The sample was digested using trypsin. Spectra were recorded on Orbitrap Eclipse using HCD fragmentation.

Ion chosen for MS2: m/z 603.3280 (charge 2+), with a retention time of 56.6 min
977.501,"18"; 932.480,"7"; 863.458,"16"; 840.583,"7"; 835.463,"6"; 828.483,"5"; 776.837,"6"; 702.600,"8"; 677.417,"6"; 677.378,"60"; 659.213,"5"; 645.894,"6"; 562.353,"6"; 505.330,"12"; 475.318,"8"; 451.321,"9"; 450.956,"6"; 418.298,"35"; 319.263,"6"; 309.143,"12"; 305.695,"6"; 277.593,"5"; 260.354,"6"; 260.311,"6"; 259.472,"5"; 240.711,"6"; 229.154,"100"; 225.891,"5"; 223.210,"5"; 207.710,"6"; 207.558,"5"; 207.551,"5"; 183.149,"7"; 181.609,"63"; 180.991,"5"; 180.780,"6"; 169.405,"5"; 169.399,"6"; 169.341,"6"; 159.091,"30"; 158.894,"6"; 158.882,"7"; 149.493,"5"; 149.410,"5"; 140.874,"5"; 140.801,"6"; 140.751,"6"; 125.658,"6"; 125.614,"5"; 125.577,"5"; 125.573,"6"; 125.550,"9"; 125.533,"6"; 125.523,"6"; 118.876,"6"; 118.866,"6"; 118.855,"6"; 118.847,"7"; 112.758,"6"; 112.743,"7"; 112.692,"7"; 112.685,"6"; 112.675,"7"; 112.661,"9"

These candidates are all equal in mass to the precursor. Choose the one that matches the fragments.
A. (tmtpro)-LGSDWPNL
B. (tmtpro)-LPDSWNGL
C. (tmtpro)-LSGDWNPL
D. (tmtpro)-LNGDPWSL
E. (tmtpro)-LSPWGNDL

(tmtpro)-LSGDWNPL, listed as C.

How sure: confident, 98%
Ions assigned: imm W 159.091, y2+ 229.154, b1+ 418.298, b2+ 505.330, b3+ 562.353, b4+ 677.378, a5+ 835.463, b5+ 863.458, b6+ 977.501